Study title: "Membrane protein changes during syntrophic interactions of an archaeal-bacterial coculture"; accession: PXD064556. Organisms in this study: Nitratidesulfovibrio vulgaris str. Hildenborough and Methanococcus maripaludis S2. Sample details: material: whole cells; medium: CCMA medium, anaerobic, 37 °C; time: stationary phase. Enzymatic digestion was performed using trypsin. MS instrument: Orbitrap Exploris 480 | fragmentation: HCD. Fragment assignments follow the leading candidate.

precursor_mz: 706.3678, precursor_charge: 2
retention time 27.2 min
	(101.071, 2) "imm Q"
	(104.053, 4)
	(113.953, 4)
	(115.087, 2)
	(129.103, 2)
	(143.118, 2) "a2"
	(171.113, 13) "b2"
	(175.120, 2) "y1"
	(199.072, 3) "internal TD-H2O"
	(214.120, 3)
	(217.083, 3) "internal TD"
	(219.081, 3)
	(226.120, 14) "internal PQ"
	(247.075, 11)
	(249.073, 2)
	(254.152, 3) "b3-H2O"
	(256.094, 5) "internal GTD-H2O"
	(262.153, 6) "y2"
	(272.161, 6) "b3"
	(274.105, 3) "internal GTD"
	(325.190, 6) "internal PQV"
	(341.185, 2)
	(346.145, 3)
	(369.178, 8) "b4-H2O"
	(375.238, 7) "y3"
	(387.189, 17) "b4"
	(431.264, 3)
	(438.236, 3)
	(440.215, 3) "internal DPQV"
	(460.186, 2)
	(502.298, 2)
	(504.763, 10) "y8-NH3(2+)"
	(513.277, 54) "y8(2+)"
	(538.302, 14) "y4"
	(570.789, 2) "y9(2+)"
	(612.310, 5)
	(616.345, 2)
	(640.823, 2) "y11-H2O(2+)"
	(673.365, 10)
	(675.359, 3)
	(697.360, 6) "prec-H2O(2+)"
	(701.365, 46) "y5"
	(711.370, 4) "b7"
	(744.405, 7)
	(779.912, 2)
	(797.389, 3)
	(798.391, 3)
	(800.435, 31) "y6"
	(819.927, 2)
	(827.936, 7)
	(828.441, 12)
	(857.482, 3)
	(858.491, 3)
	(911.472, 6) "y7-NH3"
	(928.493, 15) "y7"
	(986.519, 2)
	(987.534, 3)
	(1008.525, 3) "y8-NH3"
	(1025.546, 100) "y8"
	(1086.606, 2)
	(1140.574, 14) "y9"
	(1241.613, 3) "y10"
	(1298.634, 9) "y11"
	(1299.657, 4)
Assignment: LGTDPQVYYLSR
Certainty: high
Other possibilities: -
Elemental formula: C64H98N16O20
Calculated monoisotopic mass: 1410.7143 Da
Error: +4.8 ppm
Intensity explained: 78%
Backbone bonds with an ion: 11 of 11
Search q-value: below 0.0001
Protein match: Menaquinone reductase, iron-sulfur cluster-binding subunit (qrcC, Q72E85)
Position in protein: 225-236
Species: Nitratidesulfovibrio vulgaris
Further peaks fit a co-eluting peptide: MDVNPPDKMVELAGNAGQVK, charge 3, m/z 705.02; its peaks: 247.075 is b2 | 346.145 is b3 | 431.264 is y4 | 460.186 is b4 | 502.298 is y5 | 616.345 is y6 | 673.365 is y7 | 744.405 is y8 | 857.482 is y9